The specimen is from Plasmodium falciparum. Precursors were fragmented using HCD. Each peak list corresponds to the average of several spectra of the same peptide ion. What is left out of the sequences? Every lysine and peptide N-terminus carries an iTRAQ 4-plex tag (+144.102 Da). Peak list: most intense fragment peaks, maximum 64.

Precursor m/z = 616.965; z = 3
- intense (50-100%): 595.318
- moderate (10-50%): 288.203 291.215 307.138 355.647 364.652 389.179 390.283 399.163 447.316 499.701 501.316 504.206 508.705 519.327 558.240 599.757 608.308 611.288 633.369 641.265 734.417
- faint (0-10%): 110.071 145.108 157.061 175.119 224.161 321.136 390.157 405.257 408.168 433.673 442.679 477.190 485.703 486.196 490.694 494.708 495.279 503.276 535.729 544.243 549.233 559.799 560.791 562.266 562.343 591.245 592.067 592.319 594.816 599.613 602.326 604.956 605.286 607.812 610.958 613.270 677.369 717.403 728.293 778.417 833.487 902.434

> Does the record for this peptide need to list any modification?
No, nothing to report.

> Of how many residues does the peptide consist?
The peptide is 14 residues long.

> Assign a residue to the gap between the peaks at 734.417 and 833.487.
The spacing of 99.070 matches valine (V), whose residue mass is 99.068.

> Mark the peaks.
{"110.071": "Imm-H", "145.108": "whole tag", "291.215": "y1", "321.136": "b4++", "355.647": "b5-H2O++", "364.652": "b5++", "389.179": "b2", "390.283": "y2", "399.163": "b6-H2O++", "408.168": "b6++", "442.679": "b7-H2O++", "486.196": "b3-H2O", "499.701": "b8-H2O++", "501.316": "y3-H2O", "504.206": "b3", "508.705": "b8++", "519.327": "y3", "549.233": "b9-H2O++", "558.240": "b9++", "599.757": "b10-H2O++", "610.958": "prec-H2O+++", "611.288": "prec-NH3+++", "613.270": "a4", "633.369": "y4", "641.265": "b4", "728.293": "b5", "734.417": "y5", "833.487": "y6"}

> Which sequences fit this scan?
EDDHSSSNVTNEVK
Match confidence: near certain

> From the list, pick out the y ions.
y1, y2, y3, y4, y5 and y6.

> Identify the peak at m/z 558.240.
That peak, m/z 558.240, is b9++: the first 9 residues (EDDHSSSNV), charge 2+.